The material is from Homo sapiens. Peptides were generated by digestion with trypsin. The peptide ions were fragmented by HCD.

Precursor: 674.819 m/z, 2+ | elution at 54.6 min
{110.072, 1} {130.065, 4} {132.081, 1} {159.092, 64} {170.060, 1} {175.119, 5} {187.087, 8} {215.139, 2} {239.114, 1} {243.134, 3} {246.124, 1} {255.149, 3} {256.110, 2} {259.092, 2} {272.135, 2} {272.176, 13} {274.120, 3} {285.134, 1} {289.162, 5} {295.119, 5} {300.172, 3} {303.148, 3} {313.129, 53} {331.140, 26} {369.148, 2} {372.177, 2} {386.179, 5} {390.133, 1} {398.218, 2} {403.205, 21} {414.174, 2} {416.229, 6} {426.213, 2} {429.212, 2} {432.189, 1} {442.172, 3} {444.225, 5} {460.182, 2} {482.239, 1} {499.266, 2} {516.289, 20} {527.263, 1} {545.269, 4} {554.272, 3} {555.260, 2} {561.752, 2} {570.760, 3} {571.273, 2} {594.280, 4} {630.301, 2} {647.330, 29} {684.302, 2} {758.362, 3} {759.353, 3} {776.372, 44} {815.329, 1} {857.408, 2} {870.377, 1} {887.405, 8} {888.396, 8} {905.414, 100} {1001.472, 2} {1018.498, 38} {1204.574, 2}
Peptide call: GSWIEEMINNR, probability 99%
Mods: none | Theoretical neutral mass: 1347.6241 Da | Explained intensity: 89% | Backbone bonds with an ion: 9 of 10 | Protein match: WD repeat-containing protein 35 (WDR35, Q9P2L0) | Taxon: Homo sapiens | Neutral mass: 1347.623 Da
Peak assignments:
m/z 159.09: imm(W)
m/z 175.12: y1
m/z 215.14: internal IE-CO
m/z 243.13: internal IE
m/z 246.12: internal SW-CO
m/z 256.11: internal SW-H2O
m/z 259.09: internal EE
m/z 272.14: y2-NH3
m/z 272.18: internal WI-CO
m/z 274.12: internal SW
m/z 289.16: y2
m/z 300.17: internal WI
m/z 303.15: a3
m/z 313.13: b3-H2O
m/z 331.14: b3
m/z 372.18: internal IEE
m/z 386.18: y3-NH3
m/z 390.13: internal EEM
m/z 403.21: y3
m/z 416.23: a4
m/z 426.21: b4-H2O
m/z 429.21: internal WIE
m/z 444.23: b4
m/z 499.27: y4-NH3
m/z 516.29: y4
m/z 555.26: b5-H2O
m/z 594.28: y9-NH3++
m/z 630.30: y5-NH3
m/z 647.33: y5
m/z 684.30: b6-H2O
m/z 758.36: y6-H2O
m/z 759.35: y6-NH3
m/z 776.37: y6
m/z 887.41: y7-H2O
m/z 888.40: y7-NH3
m/z 905.41: y7
m/z 1001.47: y8-NH3
m/z 1018.50: y8
m/z 1204.57: y9